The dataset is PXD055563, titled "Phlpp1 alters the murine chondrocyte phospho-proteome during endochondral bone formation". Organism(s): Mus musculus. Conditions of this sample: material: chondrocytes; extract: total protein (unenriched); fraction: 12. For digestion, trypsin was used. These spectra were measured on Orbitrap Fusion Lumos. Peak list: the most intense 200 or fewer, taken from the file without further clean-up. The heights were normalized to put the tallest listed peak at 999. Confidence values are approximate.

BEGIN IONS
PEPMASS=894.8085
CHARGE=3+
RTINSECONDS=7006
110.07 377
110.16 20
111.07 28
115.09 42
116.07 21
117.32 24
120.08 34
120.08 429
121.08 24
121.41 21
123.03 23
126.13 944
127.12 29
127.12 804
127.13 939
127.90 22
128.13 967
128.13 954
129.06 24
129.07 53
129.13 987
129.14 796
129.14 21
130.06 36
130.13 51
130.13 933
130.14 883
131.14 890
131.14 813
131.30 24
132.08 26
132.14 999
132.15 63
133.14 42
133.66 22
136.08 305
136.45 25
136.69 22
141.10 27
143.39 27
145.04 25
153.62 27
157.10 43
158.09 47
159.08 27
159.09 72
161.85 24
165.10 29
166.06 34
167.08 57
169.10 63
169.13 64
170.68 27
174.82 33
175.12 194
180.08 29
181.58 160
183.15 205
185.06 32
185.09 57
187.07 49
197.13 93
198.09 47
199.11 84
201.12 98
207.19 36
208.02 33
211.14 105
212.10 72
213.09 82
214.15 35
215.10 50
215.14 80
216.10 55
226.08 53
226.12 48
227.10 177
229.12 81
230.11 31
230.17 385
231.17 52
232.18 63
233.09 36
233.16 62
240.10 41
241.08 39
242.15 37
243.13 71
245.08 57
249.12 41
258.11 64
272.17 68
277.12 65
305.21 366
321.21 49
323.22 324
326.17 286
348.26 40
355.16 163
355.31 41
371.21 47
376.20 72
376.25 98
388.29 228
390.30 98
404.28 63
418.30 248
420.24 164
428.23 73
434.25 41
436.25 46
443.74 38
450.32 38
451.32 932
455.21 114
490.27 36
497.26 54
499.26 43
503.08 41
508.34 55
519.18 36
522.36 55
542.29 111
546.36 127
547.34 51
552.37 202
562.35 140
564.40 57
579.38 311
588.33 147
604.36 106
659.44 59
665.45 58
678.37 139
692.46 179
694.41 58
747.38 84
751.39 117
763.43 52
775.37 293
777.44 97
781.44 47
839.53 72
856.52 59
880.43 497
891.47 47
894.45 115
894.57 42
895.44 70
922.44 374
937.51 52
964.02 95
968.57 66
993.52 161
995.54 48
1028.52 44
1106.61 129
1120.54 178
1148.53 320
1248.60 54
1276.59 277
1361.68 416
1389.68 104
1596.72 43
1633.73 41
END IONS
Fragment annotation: 132.14 -> reporter ion, 129.13 -> reporter ion, 128.13 -> reporter ion, 128.13 -> reporter ion, 126.13 -> reporter ion, 127.13 -> reporter ion, 130.13 -> reporter ion, 451.32 -> y(1), 131.14 -> reporter ion, 130.14 -> reporter ion, 131.14 -> reporter ion, 127.12 -> reporter ion, 129.14 -> reporter ion, 120.08 -> immonium F, 1361.68 -> a(11), 922.44 -> b(7), 305.21 -> tag ion, 1148.53 -> b(9), 579.38 -> y(2), 775.37 -> b(6), 326.17 -> int(PLD), 1276.59 -> b(10), 692.46 -> y(3), 1120.54 -> a(9), 355.16 -> int(PEQ), 562.35 -> y(2)-NH3, 894.45 -> a(7), 455.21 -> int(PLDE), 1389.68 -> b(11), 747.38 -> a(6), 839.53 -> y(4), 968.57 -> y(5), 132.15 -> reporter ion, 1248.60 -> a(10), 130.13 -> reporter ion, 499.26 -> b(4), 133.14 -> reporter ion, 127.12 -> reporter ion, 121.08 -> immonium F+i, 129.14 -> reporter ion
Call: INDRFEFPEQLPLDEFLQK(tmtpro) - near certain, 99%
Modifications: a TMTpro tag on K19
Calculated monoisotopic mass: 2681.4026 Da
Bonds covered: 11 of 18
Protein: Ubiquitin carboxyl-terminal hydrolase 7 (Usp7, Q6A4J8)
Residues: 422-440
Organism: Mus musculus
Measured neutral mass: 2681.404 Da